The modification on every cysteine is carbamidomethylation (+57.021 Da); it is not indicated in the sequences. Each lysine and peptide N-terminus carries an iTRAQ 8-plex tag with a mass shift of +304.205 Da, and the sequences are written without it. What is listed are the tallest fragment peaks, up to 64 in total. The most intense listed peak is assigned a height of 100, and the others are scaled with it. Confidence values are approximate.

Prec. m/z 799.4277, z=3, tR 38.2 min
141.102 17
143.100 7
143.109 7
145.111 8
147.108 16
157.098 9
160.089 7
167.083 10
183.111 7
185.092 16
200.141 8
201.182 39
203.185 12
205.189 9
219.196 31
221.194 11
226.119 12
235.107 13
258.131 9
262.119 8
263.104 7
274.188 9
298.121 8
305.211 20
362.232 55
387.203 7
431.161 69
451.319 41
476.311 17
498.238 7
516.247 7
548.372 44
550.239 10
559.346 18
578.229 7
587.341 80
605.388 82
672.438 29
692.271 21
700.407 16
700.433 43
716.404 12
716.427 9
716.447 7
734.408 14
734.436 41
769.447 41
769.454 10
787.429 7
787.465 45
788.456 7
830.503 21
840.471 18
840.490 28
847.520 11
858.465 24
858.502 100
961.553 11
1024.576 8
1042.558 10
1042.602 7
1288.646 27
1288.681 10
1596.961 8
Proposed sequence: GPQISAPSMDFNLEGPK (confident)
Modified residues: only the fixed ones
Chemical formula: C92[13C]14H170N26[15N]2O32S
Precursor mass error: -2.3 ppm
Matched intensity: 68%
Backbone bonds with an ion: 13 of 16
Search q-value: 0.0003
Organism: Mus musculus
Precursor neutral mass: 2395.261 Da
Explained peaks:
* 858.502 = b6
* 605.388 = y3
* 587.341 = b3
* 431.161 = internal PSMD
* 362.232 = b1
* 787.465 = b5
* 548.372 = y2
* 700.433 = b4
* 734.436 = y4
* 451.319 = y1
* 672.438 = a4
* 840.490 = b6-18
* 1288.646 = b10
* 692.271 = internal PSMDFN
* 830.503 = y5-17
* 305.211 = whole tag
* 559.346 = a3
* 185.092 = internal PS
* 235.107 = internal DF-28
* 226.119 = internal PQ
* 847.520 = y5
* 961.553 = y6
* 167.083 = internal PS-18
* 769.454 = b5-18
* 716.427 = y4-18
* 157.098 = internal PS-28
* 1024.576 = b8-18
* 262.119 = internal FN
* 578.229 = internal PSMDF
* 1042.602 = b8
* 263.104 = internal DF

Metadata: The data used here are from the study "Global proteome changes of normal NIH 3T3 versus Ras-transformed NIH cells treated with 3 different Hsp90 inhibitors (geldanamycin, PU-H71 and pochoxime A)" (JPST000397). The sample originates from Mus musculus. Experimental condition: material: cultured fibroblast cells; time: 24 h treatment; medium: DMEM with 10% fetal bovine serum; mixed in run: normal NIH-3T3 and Ras-transformed NIH-3T3 cells treated with vehicle (DMSO), geldanamycin, PU-H71 or pochoxime A. The enzyme used for digestion was trypsin. Analysis was carried out on TripleTOF 5600.